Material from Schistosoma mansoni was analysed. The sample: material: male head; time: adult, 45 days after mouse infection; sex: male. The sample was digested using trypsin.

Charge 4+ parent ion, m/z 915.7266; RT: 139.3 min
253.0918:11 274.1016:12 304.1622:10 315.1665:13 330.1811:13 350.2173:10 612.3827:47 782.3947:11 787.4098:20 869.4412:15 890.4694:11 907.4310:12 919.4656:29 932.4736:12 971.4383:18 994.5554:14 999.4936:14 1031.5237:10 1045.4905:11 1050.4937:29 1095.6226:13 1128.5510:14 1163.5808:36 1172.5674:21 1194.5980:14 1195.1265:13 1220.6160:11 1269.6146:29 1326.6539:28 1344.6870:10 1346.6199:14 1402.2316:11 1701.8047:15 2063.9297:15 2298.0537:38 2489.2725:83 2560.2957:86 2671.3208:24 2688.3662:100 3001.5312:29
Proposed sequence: GVGTAC[+57.0215]ISLIQATSASRPDIYGSGTTTGGQHLLLTR
Probability: 0.60
Observed mass: 3658.877 Da
Fragment annotation: {"1095.6226": "y10+", "1194.5980": "y23++", "2489.2725": "y24+", "2560.2957": "y25+", "2688.3662": "y26+", "1344.6870": "y26++", "3001.5312": "y29+", "315.1665": "b4+", "2671.3208": "y26-NH3+"}